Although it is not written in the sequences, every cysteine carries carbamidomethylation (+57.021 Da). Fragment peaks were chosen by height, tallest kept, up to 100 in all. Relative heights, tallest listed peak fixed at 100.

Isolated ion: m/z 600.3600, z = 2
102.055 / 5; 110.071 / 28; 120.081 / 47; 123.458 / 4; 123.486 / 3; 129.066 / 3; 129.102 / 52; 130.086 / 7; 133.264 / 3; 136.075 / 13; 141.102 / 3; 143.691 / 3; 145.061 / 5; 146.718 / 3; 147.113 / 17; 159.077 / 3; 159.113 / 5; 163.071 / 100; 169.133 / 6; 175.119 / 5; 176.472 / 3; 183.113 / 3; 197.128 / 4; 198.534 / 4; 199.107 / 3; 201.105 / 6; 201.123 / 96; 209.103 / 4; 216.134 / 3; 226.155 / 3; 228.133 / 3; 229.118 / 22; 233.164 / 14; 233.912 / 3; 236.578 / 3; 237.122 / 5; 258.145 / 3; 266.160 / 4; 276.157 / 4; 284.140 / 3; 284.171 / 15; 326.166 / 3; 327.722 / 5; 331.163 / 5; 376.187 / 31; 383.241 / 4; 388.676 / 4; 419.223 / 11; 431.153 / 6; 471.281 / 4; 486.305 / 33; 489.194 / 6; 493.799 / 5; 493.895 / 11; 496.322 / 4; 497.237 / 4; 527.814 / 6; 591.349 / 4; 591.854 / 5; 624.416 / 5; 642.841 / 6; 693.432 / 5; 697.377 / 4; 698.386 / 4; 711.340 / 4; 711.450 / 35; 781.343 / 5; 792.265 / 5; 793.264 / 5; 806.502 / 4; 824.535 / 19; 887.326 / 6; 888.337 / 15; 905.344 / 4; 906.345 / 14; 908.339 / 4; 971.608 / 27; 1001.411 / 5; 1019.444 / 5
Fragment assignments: 201.123 = a2+, 129.102 = y1-H2O+, 120.081 = immonium F, 711.450 = y6+, 486.305 = y8++, 376.187 = b3+, 110.071 = immonium H, 971.608 = y8+, 229.118 = b2+, 824.535 = y7+, 147.113 = y1+, 284.171 = y2+, 130.086 = y1-NH3+, 693.432 = y6-H2O+, 591.854 = parent-NH3++, 624.416 = y5+, 496.322 = y4+, 383.241 = y3+, 591.349 = parent-H2O++, 266.160 = y2-H2O+, 216.134 = int SK
Likeliest peptide: DIFISKIVHK (99%)
Mods: none | Molecular formula: C57H94N14O14 | Calculated mass: 1198.7074 Da | Intensity explained: 54% | Protein's organism: Homo sapiens | Measured neutral mass: 1198.705 Da

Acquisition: Source species: Homo sapiens. Sample details: clinical group: acute myeloid leukemia; method: Q Exactive LC-MS/MS. Enzyme used for proteolysis: trypsin. Ions fragmented via HCD.